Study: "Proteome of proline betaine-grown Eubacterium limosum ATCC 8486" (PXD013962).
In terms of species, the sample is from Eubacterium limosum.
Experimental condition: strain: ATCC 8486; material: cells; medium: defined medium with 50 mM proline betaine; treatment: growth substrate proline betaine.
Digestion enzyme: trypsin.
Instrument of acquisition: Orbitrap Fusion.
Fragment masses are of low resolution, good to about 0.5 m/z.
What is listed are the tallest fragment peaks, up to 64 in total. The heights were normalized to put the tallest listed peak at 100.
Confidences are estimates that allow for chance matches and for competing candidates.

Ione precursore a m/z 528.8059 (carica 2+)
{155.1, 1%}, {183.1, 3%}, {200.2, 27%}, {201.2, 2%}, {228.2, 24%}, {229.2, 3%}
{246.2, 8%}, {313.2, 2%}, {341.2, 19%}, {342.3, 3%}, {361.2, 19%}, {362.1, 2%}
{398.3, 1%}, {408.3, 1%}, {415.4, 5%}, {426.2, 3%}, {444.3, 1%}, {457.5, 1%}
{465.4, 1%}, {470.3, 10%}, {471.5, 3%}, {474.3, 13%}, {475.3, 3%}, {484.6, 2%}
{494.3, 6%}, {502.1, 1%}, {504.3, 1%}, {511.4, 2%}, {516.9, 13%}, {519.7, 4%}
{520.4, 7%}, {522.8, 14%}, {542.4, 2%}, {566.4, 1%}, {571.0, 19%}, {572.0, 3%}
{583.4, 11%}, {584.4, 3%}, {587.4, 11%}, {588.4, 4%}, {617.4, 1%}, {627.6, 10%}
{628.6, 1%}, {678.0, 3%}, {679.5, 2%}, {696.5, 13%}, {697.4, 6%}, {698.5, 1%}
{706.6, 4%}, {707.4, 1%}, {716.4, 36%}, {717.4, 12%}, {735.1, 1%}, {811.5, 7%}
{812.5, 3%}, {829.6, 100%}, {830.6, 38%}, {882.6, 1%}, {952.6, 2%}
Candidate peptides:
#1 NIIEILDAR | 99%
Calculated monoisotopic mass: 1055.5975 Da
Share of listed intensity explained: 74%
Cleavages seen: 7 of 8
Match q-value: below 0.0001
Residues whose order the peaks leave open: N1-I2
Annotated peaks: 200.2 -> a2+ | 228.2 -> b2+ | 246.2 -> y2+ | 313.2 -> a3+ | 341.2 -> b3+ | 361.2 -> y3+ | 362.1 -> y3+ isotope | 415.4 -> y7++ | 470.3 -> b4+ | 471.5 -> b4+ isotope | 474.3 -> y4+ | 475.3 -> y4+ isotope | 583.4 -> b5+ | 584.4 -> b5+ isotope | 587.4 -> y5+ | 588.4 -> y5+ isotope | 679.5 -> b6-NH3+ | 696.5 -> b6+ | 697.4 -> b6+ isotope | 716.4 -> y6+ | 717.4 -> y6+ isotope | 829.6 -> y7+ | 830.6 -> y7+ isotope | 882.6 -> b8+